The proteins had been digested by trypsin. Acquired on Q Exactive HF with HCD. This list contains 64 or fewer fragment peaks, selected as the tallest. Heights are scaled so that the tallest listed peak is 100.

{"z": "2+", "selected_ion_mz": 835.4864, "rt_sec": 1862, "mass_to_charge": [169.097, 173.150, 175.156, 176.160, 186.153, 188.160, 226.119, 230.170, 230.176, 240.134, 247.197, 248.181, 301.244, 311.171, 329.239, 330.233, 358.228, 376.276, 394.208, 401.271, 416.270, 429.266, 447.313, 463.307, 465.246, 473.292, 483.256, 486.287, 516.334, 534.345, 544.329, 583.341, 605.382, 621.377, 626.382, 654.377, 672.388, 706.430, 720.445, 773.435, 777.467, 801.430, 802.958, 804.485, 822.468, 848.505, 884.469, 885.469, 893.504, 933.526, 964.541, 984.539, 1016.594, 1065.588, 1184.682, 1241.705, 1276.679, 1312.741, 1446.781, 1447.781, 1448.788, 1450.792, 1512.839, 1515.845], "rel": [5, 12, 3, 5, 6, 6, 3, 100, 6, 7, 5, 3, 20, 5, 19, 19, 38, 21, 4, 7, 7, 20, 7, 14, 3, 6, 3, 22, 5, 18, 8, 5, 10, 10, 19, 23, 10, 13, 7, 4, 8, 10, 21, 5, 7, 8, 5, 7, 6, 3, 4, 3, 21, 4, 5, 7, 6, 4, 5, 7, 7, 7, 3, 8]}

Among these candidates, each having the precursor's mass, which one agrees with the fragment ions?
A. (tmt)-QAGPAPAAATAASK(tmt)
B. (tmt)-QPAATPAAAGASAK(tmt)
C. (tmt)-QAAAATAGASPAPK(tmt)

(tmt)-QAGPAPAAATAASK(tmt), option A.

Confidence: very high
Fragment annotation:
  230.170 whole tag
  358.228 b1
  654.377 b5
  486.287 b3
  376.276 y1
  1016.594 y9
  429.266 b2
  330.233 a1
  626.382 a5
  534.345 y3
  463.307 y2
  706.430 y5
  605.382 y4
  777.467 y6
  848.505 y7
  1241.705 y12
  401.271 a2
  822.468 b7
  240.134 APA internal
  893.504 b8
  1276.679 b13-H2O
  169.097 PA internal
  583.341 b4
  516.334 y3-H2O
  311.171 APAA internal
  1184.682 y11
  1312.741 y13
  1065.588 b10
  964.541 b9
  483.256 PAAATA internal
  226.119 AGP internal